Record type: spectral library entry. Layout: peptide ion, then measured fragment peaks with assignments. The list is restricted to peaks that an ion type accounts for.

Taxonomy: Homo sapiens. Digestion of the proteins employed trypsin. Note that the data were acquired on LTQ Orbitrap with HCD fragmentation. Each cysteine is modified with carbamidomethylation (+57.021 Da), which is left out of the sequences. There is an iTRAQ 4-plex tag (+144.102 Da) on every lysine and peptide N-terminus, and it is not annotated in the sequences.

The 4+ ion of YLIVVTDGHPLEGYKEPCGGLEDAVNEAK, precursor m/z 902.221
mz=362.253; int=100; label=y2 | mz=534.342; int=83; label=b3 |
mz=291.216; int=79; label=y1 | mz=605.339; int=68; label=y4 |
mz=633.410; int=63; label=b4 | mz=110.071; int=59; label=Imm-H |
mz=421.258; int=51; label=b2 | mz=506.347; int=39; label=a3 |
mz=732.479; int=31; label=b5 | mz=473.285; int=27; label=y3-H2O |
mz=775.445; int=26; label=y6 | mz=308.174; int=25; label=b1 |
mz=491.295; int=23; label=y3 | mz=704.407; int=23; label=y5 |
mz=136.075; int=23; label=Imm-Y | mz=167.092; int=21; label=int. GH-CO |
mz=402.247; int=10; label=int. KE | mz=622.332; int=9; label=int. EGYK |
mz=183.149; int=9; label=int. PL-CO | mz=211.144; int=9; label=int. PL |
mz=1005.581; int=8; label=b8 | mz=605.416; int=7; label=a4 |
mz=948.555; int=7; label=b7 | mz=741.409; int=7; label=b12^2 |
mz=832.468; int=7; label=int. PLEGYK | mz=195.086; int=7; label=int. GH |
mz=235.118; int=7; label=int. HP | mz=280.179; int=7; label=a1 |
mz=890.466; int=6; label=y7
How sure: secure, 99%

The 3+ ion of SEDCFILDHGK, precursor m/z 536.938
mz=348.237; int=100; label=y2 | mz=485.296; int=74; label=y3 |
mz=291.214; int=60; label=y1 | mz=476.211; int=40; label=b3 |
mz=110.071; int=30; label=Imm-H | mz=636.242; int=28; label=b4 |
mz=713.407; int=24; label=y5 | mz=120.080; int=23; label=Imm-F |
mz=783.310; int=23; label=b5 | mz=600.322; int=22; label=y4 |
mz=145.108; int=14; label=tag ion | mz=243.151; int=8; label=y3^2 |
mz=755.319; int=6; label=a5 | mz=531.266; int=5; label=precursor-NH3^3 |
mz=361.186; int=5; label=b2 | mz=253.092; int=5; label=int. DH |
mz=582.311; int=5; label=y4-H2O | mz=896.391; int=5; label=b6 |
mz=530.934; int=4; label=precursor-H2O^3 | mz=608.247; int=4; label=a4 |
mz=695.398; int=4; label=y5-H2O
How sure: secure, 99%

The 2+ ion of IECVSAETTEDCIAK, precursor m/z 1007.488
mz=362.250; int=100; label=y2 | mz=291.213; int=90; label=y1 |
mz=547.264; int=42; label=b3 | mz=635.364; int=35; label=y4 |
mz=145.109; int=35; label=tag ion | mz=646.333; int=28; label=b4 |
mz=387.234; int=22; label=b2 | mz=258.192; int=21; label=b1 |
mz=475.332; int=21; label=y3 | mz=618.338; int=20; label=y4-NH3 |
mz=733.364; int=18; label=b5 | mz=519.270; int=17; label=a3 |
mz=715.354; int=16; label=b5-H2O | mz=750.390; int=13; label=y5 |
mz=274.185; int=7; label=y1-NH3 | mz=230.197; int=6; label=a1 |
mz=359.239; int=6; label=a2
How sure: secure, 99%

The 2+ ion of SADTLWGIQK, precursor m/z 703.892
mz=291.215; int=100; label=y1 | mz=418.207; int=100; label=b3 |
mz=402.246; int=71; label=y2-NH3 | mz=589.380; int=51; label=y4 |
mz=501.243; int=41; label=b4-H2O | mz=401.264; int=26; label=y2-H2O |
mz=775.459; int=26; label=y5 | mz=145.108; int=24; label=tag ion |
mz=419.274; int=23; label=y2 | mz=632.334; int=15; label=b5 |
mz=532.360; int=13; label=y3 | mz=519.254; int=11; label=b4 |
mz=694.892; int=11; label=precursor-H2O^2 | mz=614.328; int=11; label=b5-H2O |
mz=303.179; int=8; label=b2 | mz=232.142; int=8; label=b1 |
mz=875.436; int=5; label=b7 | mz=989.589; int=5; label=y7
How sure: secure, 99%

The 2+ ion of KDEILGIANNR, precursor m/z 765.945
mz=532.332; int=100; label=b2 | mz=757.432; int=89; label=y7 |
mz=474.236; int=69; label=y4 | mz=661.375; int=58; label=b3 |
mz=644.347; int=58; label=y6 | mz=145.108; int=54; label=tag ion |
mz=774.459; int=33; label=b4 | mz=175.118; int=31; label=y1 |
mz=158.092; int=23; label=y1-NH3 | mz=472.785; int=21; label=b6^2 |
mz=756.940; int=20; label=precursor-H2O^2 | mz=417.305; int=15; label=b1 |
mz=633.379; int=15; label=a3 | mz=457.214; int=13; label=y4-NH3 |
mz=870.512; int=13; label=y8
How sure: secure, 99%